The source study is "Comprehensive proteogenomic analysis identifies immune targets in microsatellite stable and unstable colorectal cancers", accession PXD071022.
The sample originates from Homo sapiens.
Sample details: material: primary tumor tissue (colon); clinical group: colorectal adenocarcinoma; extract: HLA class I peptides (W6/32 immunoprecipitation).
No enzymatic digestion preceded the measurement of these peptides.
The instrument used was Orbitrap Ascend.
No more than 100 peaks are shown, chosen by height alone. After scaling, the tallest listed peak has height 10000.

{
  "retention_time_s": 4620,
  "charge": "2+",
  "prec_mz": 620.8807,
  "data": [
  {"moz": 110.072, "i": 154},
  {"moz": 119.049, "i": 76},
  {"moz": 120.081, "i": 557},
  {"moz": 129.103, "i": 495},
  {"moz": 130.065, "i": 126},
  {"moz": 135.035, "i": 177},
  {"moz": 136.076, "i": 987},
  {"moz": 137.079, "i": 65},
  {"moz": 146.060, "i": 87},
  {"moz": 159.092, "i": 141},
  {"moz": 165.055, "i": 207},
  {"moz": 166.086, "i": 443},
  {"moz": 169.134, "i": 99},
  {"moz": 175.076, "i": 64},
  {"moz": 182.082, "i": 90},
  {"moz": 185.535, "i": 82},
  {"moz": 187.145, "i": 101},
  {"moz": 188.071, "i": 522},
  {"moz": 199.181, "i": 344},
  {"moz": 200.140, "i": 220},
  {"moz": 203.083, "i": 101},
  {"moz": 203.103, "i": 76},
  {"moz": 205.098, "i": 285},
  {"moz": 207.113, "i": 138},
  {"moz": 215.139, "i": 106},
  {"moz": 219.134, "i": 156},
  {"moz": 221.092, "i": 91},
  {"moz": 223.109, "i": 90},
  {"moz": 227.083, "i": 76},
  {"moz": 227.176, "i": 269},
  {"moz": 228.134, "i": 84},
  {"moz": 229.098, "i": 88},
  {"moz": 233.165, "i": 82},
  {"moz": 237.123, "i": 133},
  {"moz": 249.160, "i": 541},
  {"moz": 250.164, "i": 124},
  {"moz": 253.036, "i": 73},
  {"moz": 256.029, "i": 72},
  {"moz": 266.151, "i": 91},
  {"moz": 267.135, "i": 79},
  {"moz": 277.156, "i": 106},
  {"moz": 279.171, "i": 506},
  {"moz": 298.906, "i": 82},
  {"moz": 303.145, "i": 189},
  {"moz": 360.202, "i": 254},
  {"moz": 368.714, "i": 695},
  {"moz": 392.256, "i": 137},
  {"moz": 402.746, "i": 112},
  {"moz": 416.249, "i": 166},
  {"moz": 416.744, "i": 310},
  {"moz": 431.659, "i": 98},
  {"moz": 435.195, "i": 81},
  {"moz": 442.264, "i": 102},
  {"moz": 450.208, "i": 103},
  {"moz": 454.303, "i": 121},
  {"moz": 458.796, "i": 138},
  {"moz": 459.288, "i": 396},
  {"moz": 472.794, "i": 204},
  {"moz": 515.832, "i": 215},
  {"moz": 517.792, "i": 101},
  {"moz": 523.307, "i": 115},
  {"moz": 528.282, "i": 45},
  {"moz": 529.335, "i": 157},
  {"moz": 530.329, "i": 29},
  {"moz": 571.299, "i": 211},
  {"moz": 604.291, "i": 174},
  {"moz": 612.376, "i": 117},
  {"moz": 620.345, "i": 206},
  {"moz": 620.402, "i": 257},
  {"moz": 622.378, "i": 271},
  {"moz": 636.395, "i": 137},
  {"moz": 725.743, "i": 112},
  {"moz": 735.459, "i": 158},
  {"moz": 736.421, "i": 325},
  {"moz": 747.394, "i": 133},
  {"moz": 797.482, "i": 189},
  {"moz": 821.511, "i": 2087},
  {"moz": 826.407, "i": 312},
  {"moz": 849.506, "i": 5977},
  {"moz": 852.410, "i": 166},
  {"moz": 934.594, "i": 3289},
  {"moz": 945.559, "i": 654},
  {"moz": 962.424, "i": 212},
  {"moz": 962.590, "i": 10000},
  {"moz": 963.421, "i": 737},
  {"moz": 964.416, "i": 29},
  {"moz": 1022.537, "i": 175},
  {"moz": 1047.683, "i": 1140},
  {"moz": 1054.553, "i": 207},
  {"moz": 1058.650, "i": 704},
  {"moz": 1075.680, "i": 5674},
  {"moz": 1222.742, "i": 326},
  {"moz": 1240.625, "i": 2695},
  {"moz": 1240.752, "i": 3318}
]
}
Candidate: KTRHVNILLF [very high, 99%]
Formula: C58H97N17O13
Calculated monoisotopic mass: 1239.7452 Da
Precursor mass error: +1.3 ppm
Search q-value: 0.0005
Residues whose order the peaks leave open: K1-H4, V5-N6
Matched peaks:
ion	m/z
immonium H	110.072
immonium F	120.081
y1	166.086
int(IL-CO)	199.181
int(NI-CO)	200.140
int(IL)	227.176
int(NI)	228.134
y2	279.171
b6-NH3 2+	360.202
b6 2+	368.714
y3	392.256
b7-H2O 2+	416.249
b7-NH3 2+	416.744
int(NILL)	454.303
b8-H2O 2+	472.794
b4	523.307
b9-H2O 2+	529.335
b6	736.421
a7	821.511
b7	849.506
a8	934.594
b8-NH3	945.559
b8	962.590
a9	1047.683
b9-NH3	1058.650
b9	1075.680
prec	1240.752